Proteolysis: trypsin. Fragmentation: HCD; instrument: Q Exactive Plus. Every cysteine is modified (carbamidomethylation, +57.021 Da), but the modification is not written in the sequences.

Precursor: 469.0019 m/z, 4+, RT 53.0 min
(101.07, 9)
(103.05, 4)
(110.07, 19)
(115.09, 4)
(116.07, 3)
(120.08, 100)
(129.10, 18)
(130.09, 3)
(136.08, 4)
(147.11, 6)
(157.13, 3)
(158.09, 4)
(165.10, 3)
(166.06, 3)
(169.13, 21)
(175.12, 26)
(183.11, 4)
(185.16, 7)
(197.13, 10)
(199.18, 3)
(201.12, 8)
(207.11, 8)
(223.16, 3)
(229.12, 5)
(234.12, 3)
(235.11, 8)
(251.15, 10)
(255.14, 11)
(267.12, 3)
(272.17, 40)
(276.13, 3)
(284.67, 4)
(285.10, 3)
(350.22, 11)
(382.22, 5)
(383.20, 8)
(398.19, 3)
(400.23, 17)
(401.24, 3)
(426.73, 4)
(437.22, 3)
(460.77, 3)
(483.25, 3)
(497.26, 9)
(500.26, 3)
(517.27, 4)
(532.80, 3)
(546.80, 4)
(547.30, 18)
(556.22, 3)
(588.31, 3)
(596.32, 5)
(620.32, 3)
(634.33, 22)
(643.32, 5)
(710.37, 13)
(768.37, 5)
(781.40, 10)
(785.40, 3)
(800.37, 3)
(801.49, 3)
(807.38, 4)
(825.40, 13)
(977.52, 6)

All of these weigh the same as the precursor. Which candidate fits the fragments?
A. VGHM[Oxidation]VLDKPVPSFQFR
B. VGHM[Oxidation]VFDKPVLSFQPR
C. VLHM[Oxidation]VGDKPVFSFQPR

C, which is VLHM[Oxidation]VGDKPVFSFQPR. The b and y ions that match come to 6 for A, 6 for B and 13 for C.

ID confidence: firm
Labelled peaks: 175.12 = y1; 272.17 = y2; 400.23 = y3; 547.30 = y4; 634.33 = y5; 781.40 = y6; 977.52 = y8; 350.22 = b3; 497.26 = b4; 596.32 = b5; 768.37 = b7; 546.80 = b10^2; 620.32 = b11^2; 158.09 = y1-NH3; 255.14 = y2-NH3; 382.22 = y3-H2O; 383.20 = y3-NH3; 185.16 = a2; 169.13 = internal PV-CO; 197.13 = internal PV; 207.11 = internal FS-CO; 223.16 = internal LH-CO; 235.11 = internal FS; 251.15 = internal LH; 276.13 = internal FQ; 285.10 = internal HM[Oxidation]; 398.19 = internal LHM[Oxidation]; 101.07 = imm. Q; 110.07 = imm. H; 120.08 = imm. F